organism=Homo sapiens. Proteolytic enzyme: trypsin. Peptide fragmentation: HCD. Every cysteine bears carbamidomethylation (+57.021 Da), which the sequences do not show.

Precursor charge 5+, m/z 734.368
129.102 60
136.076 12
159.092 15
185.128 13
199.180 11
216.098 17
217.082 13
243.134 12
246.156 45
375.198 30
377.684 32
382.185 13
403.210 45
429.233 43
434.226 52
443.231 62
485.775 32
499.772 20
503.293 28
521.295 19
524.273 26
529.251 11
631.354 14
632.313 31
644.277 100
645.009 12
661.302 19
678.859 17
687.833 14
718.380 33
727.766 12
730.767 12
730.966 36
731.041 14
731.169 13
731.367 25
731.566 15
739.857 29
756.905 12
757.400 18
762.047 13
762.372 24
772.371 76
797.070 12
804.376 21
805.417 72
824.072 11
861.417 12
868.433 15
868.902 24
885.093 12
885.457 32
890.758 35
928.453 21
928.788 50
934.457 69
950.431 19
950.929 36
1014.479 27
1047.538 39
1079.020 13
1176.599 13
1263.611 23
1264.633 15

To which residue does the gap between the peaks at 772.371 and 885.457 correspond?
The gap amounts to 113.086; the matching residue is leucine or isoleucine (L/I) at residue mass 113.084.

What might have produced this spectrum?
1) (pyro)-QRNFDKILAEWKQKYEESQSELESSQKEAR | 99%

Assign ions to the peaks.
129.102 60 unknown
136.076 12 imm. Y
159.092 15 imm. W
185.128 13 int. LA
199.180 11 unknown
216.098 17 int. SQ
217.082 13 int. ES
243.134 12 int. EL
246.156 45 y2+
375.198 30 y3+
377.684 32 b6-H2O++
382.185 13 b3+
403.210 45 y7++
429.233 43 unknown
434.226 52 b7-H2O++
443.231 62 b7++
485.775 32 unknown
499.772 20 b8++
503.293 28 y4+
521.295 19 unknown
524.273 26 y9++
529.251 11 b4+
631.354 14 y5+
632.313 31 y11++
644.277 100 b5+
645.009 12 unknown
661.302 19 unknown
678.859 17 unknown
687.833 14 y12-NH3++
718.380 33 y6+
727.766 12 unknown
730.767 12 parent-H2O^5
730.966 36 parent-NH3^5
731.041 14 unknown
731.169 13 parent-NH3^5 13C
731.367 25 parent-NH3^5 13C2
731.566 15 parent-NH3^5 13C3
739.857 29 y13++
756.905 12 b12++
757.400 18 b12++ 13C
762.047 13 y19+++
762.372 24 unknown
772.371 76 b6+
797.070 12 unknown
804.376 21 y14++
805.417 72 y7+
824.072 11 y20+++
861.417 12 unknown
868.433 15 b7-NH3+
868.902 24 y15++
885.093 12 unknown
885.457 32 b7+
890.758 35 y22+++
928.453 21 y23+++
928.788 50 y23+++ 13C
934.457 69 y8+
950.431 19 y16++
950.929 36 y16++ 13C
1014.479 27 y17++
1047.538 39 y9+
1079.020 13 unknown
1176.599 13 y10+
1263.611 23 y11+
1264.633 15 unknown

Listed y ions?
y2, y3, y4, y5, y6, y7, y8, y9, y10, y11, y13, y14, y15, y16, y17, y19, y20, y22 and y23.

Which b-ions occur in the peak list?
b3, b4, b5, b6, b7, b8 and b12.